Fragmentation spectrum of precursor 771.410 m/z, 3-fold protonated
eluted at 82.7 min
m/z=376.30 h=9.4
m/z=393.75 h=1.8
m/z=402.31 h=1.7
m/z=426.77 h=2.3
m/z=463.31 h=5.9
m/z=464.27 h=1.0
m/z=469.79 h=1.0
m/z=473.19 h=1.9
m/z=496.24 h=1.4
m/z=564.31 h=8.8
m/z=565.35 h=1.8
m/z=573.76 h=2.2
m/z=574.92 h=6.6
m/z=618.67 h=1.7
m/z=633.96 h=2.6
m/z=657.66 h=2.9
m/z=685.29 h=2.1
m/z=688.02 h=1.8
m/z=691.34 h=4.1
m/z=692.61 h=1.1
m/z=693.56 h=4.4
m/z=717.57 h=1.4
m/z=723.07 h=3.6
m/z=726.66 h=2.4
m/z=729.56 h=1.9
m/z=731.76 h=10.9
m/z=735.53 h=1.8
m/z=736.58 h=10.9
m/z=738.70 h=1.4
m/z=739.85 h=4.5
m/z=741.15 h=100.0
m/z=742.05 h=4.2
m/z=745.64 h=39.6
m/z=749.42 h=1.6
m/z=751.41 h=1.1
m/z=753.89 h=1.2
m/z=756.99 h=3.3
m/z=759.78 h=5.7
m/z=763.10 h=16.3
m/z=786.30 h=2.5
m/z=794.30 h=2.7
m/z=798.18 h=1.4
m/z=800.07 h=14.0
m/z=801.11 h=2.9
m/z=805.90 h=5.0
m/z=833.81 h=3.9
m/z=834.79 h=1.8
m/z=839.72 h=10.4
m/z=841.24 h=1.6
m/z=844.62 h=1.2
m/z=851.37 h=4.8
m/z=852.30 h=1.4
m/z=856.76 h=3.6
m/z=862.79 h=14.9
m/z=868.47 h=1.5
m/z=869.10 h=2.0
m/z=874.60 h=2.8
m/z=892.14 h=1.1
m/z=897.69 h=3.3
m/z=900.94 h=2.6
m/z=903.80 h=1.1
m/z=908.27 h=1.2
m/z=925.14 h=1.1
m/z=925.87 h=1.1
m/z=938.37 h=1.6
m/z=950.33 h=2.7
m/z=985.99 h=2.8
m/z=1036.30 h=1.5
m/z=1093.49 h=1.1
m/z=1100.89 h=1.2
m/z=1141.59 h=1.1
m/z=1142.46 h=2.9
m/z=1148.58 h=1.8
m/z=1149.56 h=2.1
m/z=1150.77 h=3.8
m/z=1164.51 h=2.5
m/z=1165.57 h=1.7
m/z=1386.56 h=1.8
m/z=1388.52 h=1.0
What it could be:
  [+229.1629]-YPVQSEGSSPLSPQYSK[+229.1629] (confidence 0.99)
Formula: C98[13C]8H164N22[15N]2O33 | Protein: Unconventional myosin-XVI (Myo16, Q5DU14) | Protein positions: 1543-1559 | Protein's organism: Mus musculus | Measured neutral mass: 2311.208 Da | Stretches of unproven order: Y1-V3, Q4-S9, P10-S12, P13-Y15
Matched peaks: 376.30 (y1), 463.31 (y2), 851.37 (y5), 574.92 (y8 2+), 862.79 (y14 2+), 1164.51 (b9), 731.76 (b12 2+), 736.58 (y4-H2O), 573.76 (b9-H2O 2+), 464.27 (y2 isotope), 852.30 (y5 isotope), 1165.57 (b9 isotope)

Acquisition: Sample origin: Mus musculus. Peptides were generated by digestion with trypsin. Fragmentation technique: CID. Fragment tolerance: 0.5 m/z.